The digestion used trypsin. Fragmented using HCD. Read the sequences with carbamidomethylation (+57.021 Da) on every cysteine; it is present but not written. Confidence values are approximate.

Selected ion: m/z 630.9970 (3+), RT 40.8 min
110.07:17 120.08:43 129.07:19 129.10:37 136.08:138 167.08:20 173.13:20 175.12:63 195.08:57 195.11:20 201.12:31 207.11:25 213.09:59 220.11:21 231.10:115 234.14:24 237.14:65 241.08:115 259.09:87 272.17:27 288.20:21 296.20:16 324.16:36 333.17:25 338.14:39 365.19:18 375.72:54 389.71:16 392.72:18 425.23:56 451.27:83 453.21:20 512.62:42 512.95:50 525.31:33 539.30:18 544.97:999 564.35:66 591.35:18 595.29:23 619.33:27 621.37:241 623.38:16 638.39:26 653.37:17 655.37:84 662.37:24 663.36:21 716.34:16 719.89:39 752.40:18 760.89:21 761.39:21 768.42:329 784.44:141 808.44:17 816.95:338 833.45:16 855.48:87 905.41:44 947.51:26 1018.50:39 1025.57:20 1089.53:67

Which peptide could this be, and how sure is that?
- EEPPEQRGLAYGLYLR (99%)

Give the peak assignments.
y1 (175.12); y2 (288.20); y3 (451.27); y4 (564.35); y5 (621.37); y6 (784.44); y6²⁺ (392.72); y7 (855.48); y9 (1025.57); y10²⁺ (591.35); y11²⁺ (655.37); y12²⁺ (719.89); y13²⁺ (768.42); y13³⁺ (512.62); y14²⁺ (816.95); y14³⁺ (544.97); b2 (259.09); y14-NH3²⁺ (808.44); b2-H2O (241.08); b3-H2O (338.14); b8-H2O (905.41); b8-H2O²⁺ (453.21); b9-H2O (1018.50); b10-H2O (1089.53); a2 (231.10); int. PP (195.11); int. EPP (324.16); imm Y (136.08); y13³⁺+i (512.95)